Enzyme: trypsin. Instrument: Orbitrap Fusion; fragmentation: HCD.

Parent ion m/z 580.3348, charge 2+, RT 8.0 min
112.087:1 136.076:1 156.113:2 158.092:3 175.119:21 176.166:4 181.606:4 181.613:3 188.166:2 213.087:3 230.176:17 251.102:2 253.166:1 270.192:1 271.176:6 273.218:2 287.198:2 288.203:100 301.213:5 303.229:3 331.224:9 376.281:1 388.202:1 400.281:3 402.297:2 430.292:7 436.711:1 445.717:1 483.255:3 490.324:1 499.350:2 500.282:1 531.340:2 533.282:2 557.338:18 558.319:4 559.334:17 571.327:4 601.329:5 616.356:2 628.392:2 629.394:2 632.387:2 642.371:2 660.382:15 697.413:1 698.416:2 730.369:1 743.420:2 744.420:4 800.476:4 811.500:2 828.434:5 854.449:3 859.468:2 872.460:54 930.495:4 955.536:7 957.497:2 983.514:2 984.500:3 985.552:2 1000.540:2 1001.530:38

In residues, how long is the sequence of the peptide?
Residue count: 8.

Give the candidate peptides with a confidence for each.
1. [TMT6plex]-TVETPDLR (99%)

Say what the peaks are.
175.119 = y1; 288.203 = y2; 500.282 = y4; 601.329 = y5; 730.369 = y6; 331.224 = b1; 430.292 = b2; 559.334 = b3; 660.382 = b4; 872.460 = b6; 985.552 = b7; 158.092 = y1-NH3; 270.192 = y2-H2O; 271.176 = y2-NH3; 483.255 = y4-NH3; 642.371 = b4-H2O; 854.449 = b6-H2O; 303.229 = a1; 402.297 = a2; 531.340 = a3; 632.387 = a4; 571.327 = precursor-H2O++; 213.087 = internal-PD; 112.087 = Imm-R-NH3

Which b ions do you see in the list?
b1, b2, b3, b4, b6 and b7.

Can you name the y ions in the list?
y1, y2, y4, y5 and y6.

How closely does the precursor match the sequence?
Referenced to the computed m/z of 580.3296, the error is +8.9 ppm.

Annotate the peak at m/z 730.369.
m/z 730.369 = y6; the last 6 residues (ETPDLR), charge 1+.